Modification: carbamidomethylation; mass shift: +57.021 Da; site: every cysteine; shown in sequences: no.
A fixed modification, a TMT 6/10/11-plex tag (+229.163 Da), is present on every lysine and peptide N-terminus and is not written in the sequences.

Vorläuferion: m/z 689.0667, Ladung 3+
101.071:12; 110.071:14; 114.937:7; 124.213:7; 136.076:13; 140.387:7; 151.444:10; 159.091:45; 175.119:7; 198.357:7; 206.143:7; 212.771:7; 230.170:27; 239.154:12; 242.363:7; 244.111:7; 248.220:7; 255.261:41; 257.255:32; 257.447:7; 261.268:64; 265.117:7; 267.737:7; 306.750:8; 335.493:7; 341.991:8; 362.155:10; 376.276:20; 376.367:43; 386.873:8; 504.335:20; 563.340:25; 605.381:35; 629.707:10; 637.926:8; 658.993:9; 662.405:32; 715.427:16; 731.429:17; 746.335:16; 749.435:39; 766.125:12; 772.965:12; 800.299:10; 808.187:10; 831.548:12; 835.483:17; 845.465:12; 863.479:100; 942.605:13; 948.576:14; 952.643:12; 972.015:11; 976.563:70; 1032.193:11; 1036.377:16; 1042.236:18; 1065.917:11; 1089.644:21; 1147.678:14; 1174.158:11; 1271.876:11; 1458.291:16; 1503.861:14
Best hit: YLGVSNLLGWQTQK
Estimated confidence: almost certain
Formula: C90[13C]8H155N21[15N]2O25
Calculated mass: 2064.1774 Da
Share of listed intensity explained: 46%
Organism: Mytilus galloprovincialis
Neutral mass: 2064.178 Da
Residues the ladder does not order: Y1-G3, G9-Q11
Peak assignments:
- y1 +K, 376.276
- y2 +Q, 504.335
- y3 +T, 605.381
- b3 +YLG, 563.340
- b4 +V, 662.405
- b5 +S, 749.435
- b6 +N, 863.479
- b7 +L, 976.563
- b8 +L, 1089.644
- y4-H2O, 715.427
- b5-H2O, 731.429
- b6-H2O, 845.465
- a6, 835.483
- imm. Q, 101.071
- imm. Y, 136.076
- imm. W, 159.091
- intact tag, 230.170

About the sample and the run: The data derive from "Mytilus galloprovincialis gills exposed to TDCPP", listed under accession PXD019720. Source species: Mytilus galloprovincialis. Conditions of this sample: run type: fraction series; material: gills; mixed conditions: control, solvent control (acetone) and TDCPP 10 µg/L at 7 and 28 days; extract: high pH reversed-phase peptide fraction; fraction: fraction 8. Digest: trypsin. Mass spectrometer: LTQ Orbitrap Elite.